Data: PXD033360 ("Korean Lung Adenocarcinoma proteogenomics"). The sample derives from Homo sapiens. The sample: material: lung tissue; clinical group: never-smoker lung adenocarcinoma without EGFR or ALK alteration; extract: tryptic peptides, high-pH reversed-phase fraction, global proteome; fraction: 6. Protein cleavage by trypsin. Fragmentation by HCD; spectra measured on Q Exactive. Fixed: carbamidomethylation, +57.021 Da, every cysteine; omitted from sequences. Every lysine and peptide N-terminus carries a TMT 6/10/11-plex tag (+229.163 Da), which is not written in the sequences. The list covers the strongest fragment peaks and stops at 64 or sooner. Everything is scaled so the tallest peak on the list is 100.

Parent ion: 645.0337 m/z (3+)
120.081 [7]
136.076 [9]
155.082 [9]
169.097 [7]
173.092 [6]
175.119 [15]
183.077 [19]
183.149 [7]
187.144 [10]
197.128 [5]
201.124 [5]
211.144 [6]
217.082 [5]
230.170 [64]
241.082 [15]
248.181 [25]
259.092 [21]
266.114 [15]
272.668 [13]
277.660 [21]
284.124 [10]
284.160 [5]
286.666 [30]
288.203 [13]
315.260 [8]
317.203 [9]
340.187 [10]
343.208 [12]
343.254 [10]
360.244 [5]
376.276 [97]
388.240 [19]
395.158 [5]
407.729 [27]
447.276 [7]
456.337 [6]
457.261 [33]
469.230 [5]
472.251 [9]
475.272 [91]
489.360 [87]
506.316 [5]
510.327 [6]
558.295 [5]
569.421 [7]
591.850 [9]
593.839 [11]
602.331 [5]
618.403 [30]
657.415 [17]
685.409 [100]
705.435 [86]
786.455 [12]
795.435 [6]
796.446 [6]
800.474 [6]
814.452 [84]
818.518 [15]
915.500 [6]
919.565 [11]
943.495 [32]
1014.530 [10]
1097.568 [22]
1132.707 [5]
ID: SASPLEEATLSELK (confidence 99%)
Modified residues: only the fixed ones; Elemental formula: C79[13C]8H147N17[15N]2O29; Mass error: -1.5 ppm; Explained intensity: 73%; Bonds covered: 12 of 13; Organism: Homo sapiens; Precursor neutral mass: 1932.079 Da; Termini: one end was not made by the enzyme
Explained peaks: 376.276 is y1, 489.360 is y2, 618.403 is y3, 705.435 is y4, 818.518 is y5, 919.565 is y6, 317.203 is b1, 388.240 is b2, 475.272 is b3, 685.409 is b5, 814.452 is b6, 943.495 is b7, 1014.530 is b8, 457.261 is b3-H2O, 796.446 is b6-H2O, 1097.568 is b9-H2O, 360.244 is a2, 447.276 is a3, 657.415 is a5, 786.455 is a6, 915.500 is a7, 155.082 is int(AT-H2O), 173.092 is int(AT), 183.149 is int(PL-CO), 201.124 is int(LS), 211.144 is int(PL), 217.082 is int(SE), 241.082 is int(EE-H2O), 259.092 is int(EE), 340.187 is int(PLE), 469.230 is int(PLEE), 230.170 is whole tag